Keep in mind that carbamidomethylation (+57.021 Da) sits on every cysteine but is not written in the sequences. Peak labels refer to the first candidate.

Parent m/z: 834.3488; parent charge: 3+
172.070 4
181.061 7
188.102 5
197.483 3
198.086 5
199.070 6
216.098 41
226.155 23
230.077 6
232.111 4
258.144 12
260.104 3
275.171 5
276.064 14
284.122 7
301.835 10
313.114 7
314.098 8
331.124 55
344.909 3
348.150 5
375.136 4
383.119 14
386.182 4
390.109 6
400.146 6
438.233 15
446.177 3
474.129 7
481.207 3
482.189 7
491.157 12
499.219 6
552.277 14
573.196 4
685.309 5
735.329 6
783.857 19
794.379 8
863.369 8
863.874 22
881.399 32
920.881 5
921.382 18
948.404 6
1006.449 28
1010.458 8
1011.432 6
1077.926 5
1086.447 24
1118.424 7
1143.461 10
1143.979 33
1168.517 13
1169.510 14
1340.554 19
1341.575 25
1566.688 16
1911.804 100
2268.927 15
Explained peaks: {"172.070": "int(GN)", "188.102": "a2", "198.086": "b2-H2O", "199.070": "b2-NH3", "216.098": "b2", "226.155": "int(PK)", "230.077": "int(ND)", "232.111": "int(CV-CO)", "258.144": "y2-NH3", "260.104": "int(CV)", "275.171": "y2", "276.064": "int(DC)", "313.114": "b3-H2O", "314.098": "b3-NH3", "331.124": "b3", "386.182": "int(CPK)", "390.109": "int(NDC)", "438.233": "y3", "474.129": "b4-NH3", "491.157": "b4", "552.277": "y4", "573.196": "b5-NH3", "794.379": "y7", "863.369": "y16^2+", "881.399": "y8", "920.881": "y17^2+", "1010.458": "y9", "1143.461": "y21^2+", "1168.517": "y11", "1340.554": "y13", "1911.804": "y18", "2268.927": "y21-NH3"}
Assignment: TNDCVADCPKGDGTESGNANYQK
Reliability: near certain, 99%
Modifications: only the fixed ones
Calculated mass: 2500.0231 Da
Precursor mass error: +0.6 ppm
Share of listed intensity explained: 60%
Species: Sordaria macrospora
Specificity: one end was not made by the enzyme

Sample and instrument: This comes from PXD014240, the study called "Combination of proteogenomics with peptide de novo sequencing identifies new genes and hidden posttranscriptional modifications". This one is from Sordaria macrospora. The sample: strain: R19027 (wild type); genotype: wild type; genome: PRJNA391581; material: mycelium; time: 7 days; medium: BMM liquid medium; method: trypsin digestion, pH 8. Peptides were generated by digestion with trypsin.